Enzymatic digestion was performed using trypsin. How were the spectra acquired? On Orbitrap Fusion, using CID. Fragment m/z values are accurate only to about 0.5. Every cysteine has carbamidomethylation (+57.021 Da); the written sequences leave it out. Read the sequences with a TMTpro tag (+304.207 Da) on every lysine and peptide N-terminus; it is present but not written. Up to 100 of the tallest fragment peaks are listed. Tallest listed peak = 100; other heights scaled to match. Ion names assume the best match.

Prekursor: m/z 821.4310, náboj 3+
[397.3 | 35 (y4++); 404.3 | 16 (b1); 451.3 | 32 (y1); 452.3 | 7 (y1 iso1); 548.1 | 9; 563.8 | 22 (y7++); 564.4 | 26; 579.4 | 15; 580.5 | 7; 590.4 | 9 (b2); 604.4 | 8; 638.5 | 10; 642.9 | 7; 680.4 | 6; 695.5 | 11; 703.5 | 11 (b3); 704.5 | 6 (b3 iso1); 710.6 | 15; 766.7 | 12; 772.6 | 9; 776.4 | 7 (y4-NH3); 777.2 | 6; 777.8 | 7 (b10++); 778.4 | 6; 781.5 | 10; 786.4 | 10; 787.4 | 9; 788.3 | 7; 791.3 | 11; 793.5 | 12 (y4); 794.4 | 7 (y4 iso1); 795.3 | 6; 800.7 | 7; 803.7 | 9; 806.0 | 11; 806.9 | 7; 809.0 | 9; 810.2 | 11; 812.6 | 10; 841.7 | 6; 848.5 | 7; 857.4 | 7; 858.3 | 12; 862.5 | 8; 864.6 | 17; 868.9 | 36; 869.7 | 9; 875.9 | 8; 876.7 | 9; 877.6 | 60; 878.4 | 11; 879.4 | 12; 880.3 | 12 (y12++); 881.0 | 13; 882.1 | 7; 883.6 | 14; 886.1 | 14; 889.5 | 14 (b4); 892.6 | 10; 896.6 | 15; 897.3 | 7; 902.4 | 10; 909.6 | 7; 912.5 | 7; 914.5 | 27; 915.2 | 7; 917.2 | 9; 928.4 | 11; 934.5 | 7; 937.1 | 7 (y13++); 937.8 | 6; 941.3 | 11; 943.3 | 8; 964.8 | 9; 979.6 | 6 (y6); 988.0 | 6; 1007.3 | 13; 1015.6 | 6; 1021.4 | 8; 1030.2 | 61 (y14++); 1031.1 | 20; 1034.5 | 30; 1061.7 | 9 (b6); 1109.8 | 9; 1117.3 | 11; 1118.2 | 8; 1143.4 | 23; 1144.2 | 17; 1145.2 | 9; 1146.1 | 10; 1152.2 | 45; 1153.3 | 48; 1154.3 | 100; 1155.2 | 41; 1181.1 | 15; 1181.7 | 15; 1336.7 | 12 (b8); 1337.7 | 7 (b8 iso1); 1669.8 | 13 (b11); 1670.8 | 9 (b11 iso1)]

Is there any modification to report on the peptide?
The answer is no.

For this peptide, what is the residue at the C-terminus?
Residue: lysine (K).

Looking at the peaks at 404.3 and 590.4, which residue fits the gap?
With a residue mass of 186.1, tryptophan (W) matches the gap of 186.1.

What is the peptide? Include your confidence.
VWLWTACDFADGERK
How sure: 0.99
Other candidates: n/a

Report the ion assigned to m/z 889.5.
Ion: b4. m/z: 889.5. Corresponds to the first 4 residues (VWLW), charge 1+.